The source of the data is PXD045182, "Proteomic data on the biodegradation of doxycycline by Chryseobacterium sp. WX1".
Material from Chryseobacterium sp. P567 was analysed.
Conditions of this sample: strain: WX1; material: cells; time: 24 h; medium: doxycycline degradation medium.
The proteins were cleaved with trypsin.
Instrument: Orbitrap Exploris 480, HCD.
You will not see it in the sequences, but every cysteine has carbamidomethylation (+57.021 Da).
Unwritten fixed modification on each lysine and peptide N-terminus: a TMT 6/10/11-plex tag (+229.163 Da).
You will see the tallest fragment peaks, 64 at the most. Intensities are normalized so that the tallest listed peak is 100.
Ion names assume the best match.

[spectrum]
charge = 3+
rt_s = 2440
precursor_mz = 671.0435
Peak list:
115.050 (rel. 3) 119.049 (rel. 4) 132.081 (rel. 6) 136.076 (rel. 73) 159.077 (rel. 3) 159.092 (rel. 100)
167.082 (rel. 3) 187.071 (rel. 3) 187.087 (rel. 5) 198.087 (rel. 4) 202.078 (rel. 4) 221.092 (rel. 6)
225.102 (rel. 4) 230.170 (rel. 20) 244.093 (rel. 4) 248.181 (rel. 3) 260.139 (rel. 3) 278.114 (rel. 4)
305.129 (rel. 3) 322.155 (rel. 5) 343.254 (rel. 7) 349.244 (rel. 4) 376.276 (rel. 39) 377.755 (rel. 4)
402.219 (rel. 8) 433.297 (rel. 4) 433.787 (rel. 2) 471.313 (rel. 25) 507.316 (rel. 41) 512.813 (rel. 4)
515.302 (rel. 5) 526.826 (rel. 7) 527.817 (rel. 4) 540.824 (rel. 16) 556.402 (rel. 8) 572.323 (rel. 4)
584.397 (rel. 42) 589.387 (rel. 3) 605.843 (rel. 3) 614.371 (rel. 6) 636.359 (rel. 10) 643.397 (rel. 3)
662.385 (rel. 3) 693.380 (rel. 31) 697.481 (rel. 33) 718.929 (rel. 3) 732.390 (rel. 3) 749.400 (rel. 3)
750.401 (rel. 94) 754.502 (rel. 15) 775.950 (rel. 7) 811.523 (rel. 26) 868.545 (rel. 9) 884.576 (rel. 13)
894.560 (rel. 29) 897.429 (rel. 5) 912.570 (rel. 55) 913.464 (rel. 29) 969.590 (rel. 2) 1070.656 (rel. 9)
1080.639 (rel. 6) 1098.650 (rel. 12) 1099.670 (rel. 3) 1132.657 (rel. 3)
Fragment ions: 115.05 internal-GG, 136.08 immonium Y, 159.08 internal-GT, 159.09 immonium W, 187.07 internal-GE, 221.09 internal-YG, 230.17 whole tag, 244.09 internal-GGE, 278.11 internal-YGG, 343.25 b1+, 376.28 y1+, 471.31 b2+, 507.32 y2+, 556.40 a3+, 584.40 b3+, 636.36 y3+, 693.38 y4+, 697.48 b4+, 732.39 y5-H2O+, 750.40 y5+, 754.50 b5+, 811.52 b6+, 884.58 a7+, 894.56 b7-H2O+, 912.57 b7+, 913.46 y6+, 1070.66 a8+, 1080.64 b8-H2O+, 1098.65 b8+
Top hit: LQIIGGTWYGGEMK
P(correct): 99%
Modified residues: only the fixed ones
Precursor error: +3.6 ppm
Explained intensity: 83%
Bond coverage: 13 of 13
Observed mass: 2010.109 Da
Order not fixed by the main ion series: none